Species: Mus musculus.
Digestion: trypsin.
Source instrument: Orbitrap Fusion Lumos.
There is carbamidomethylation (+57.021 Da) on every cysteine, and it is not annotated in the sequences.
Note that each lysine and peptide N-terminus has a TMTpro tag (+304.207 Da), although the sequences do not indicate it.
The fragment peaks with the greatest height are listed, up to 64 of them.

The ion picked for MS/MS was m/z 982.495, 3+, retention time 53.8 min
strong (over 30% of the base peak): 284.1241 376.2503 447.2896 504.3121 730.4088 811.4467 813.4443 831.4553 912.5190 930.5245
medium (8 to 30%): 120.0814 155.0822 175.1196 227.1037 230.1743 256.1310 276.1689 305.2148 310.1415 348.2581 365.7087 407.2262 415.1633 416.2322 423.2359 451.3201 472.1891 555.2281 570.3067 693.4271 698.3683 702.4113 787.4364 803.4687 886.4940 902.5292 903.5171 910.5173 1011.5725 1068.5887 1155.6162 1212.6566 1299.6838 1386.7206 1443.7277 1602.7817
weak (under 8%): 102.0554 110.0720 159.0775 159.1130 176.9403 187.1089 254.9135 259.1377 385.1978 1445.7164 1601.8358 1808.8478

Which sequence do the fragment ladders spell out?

For the precursor at m/z 982.495 in charge state 3+, the neutral mass is 2944.463 Da.

Reading from the C-terminal end, the y series starts at water plus a proton (19.018):
y1 175.1196: +156.1018 = R
y2 276.1689: +101.0493 = T
y3 423.2359: +147.0670 = F
y4 570.3067: +147.0708 = F
y5 698.3683: +128.0616 = Q
y6 811.4467: +113.0784 = L/I
y7 910.5173: +99.0706 = V
y8 1011.5725: +101.0552 = T
y9 1068.5887: +57.0162 = G
y10 1155.6162: +87.0275 = S
y12 1299.6838: +144.0676 = maybe G + S; order not shown
y13 1386.7206: +87.0368 = S
y14 1443.7277: +57.0071 = G
Last y -> MH+ (whole peptide): 1501.74 = a gap, not read here

Starting from a proton (1.007), the b series reads from the N-terminus:
b1 376.2503: +375.2430 = A with the terminal +304.21
b2 447.2896: +71.0393 = A
b3 504.3121: +57.0225 = G
b5 730.4088: +226.0967 = maybe E + P; order not shown
b6 831.4553: +101.0465 = T
b7 930.5245: +99.0692 = V

Across the two ladders, b 930.5245 to the complement of y 1443.7277: 572.23 = a gap, not read here

These singly charged ions give only part of the sequence: AAG<226.0967>TV<572.23>GS<144.0676>SGTVLQFFTR. Each L may be isoleucine.

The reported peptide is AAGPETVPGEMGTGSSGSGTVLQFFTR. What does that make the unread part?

226.0967 = PE (calculated 226.095)
572.23 = PGEMGT (calculated 572.226)
144.0676 = SG (calculated 144.053)
Total: 2944.456 Da calculated, 2944.463 Da from the precursor.

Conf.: secure
Fragment annotation: 175.1196 y1, 276.1689 y2, 423.2359 y3, 570.3067 y4, 698.3683 y5, 811.4467 y6, 910.5173 y7, 1011.5725 y8, 1068.5887 y9, 1155.6162 y10, 1299.6838 y12, 1386.7206 y13, 1443.7277 y14, 376.2503 b1, 447.2896 b2, 504.3121 b3, 730.4088 b5, 831.4553 b6, 930.5245 b7, 259.1377 y2-NH3, 813.4443 b6-H2O, 912.5190 b7-H2O, 348.2581 a1, 702.4113 a5, 902.5292 a7, 155.0822 int GP, 159.0775 int GT, 227.1037 int PE, 284.1241 int GPE, 415.1633 int PGEM, 472.1891 int PGEMG, 102.0554 imm E, 120.0814 imm F, 305.2148 tag ion